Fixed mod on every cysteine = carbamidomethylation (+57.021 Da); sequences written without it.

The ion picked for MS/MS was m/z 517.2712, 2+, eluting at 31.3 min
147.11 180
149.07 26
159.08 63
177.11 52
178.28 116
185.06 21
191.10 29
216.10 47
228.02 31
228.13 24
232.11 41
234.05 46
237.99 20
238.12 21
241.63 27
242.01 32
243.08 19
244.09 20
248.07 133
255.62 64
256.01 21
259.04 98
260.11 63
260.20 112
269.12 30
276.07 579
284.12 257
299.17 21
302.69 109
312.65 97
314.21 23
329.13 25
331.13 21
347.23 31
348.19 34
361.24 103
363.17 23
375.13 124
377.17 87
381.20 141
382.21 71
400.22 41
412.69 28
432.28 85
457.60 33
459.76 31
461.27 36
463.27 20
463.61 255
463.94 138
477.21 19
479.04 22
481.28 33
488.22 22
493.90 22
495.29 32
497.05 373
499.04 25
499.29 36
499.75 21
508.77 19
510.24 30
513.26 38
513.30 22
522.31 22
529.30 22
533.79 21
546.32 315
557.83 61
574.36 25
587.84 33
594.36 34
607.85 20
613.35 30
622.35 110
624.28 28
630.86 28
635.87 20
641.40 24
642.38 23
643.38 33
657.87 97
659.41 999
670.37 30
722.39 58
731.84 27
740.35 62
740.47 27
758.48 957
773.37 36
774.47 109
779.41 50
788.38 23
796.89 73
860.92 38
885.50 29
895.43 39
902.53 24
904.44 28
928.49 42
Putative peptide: DCVLNATLK (almost certain, 99%)
Elemental formula: C43H76N12O15S | Calculated monoisotopic mass: 1032.5274 Da | Error: +0.5 ppm | Explained intensity: 49% | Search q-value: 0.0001 | From protein: SCL-interrupting locus protein (STIL, Q15468) | Organism: Homo sapiens | Measured neutral mass: 1032.528 Da
Fragment matches: 147.11 = y1, 228.13 = int LN, 232.11 = int CV-CO, 248.07 = a2, 260.11 = int CV, 260.20 = y2, 276.07 = b2, 299.17 = int LNA, 361.24 = y3, 375.13 = b3, 400.22 = int LNAT, 432.28 = y4, 459.76 = y8++, 488.22 = b4, 529.30 = y5-NH3, 546.32 = y5, 641.40 = y6-H2O, 642.38 = y6-NH3, 659.41 = y6, 740.47 = y7-H2O, 758.48 = y7
Likely also present: RSHENEAEALRGEIQSLK, 4+, precursor 517.52. Ions: 347.23 = y3, 381.20 = b3, 510.24 = b4, 624.28 = b5

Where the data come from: Species listed for the study: Homo sapiens and Mus musculus. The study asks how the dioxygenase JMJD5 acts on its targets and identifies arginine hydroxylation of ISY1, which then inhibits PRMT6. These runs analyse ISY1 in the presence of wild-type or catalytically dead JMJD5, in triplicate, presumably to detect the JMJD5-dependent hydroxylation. The sample: genotype: JMJD5 wild type. Protease: trypsin. These are HCD spectra acquired on Orbitrap Fusion Lumos.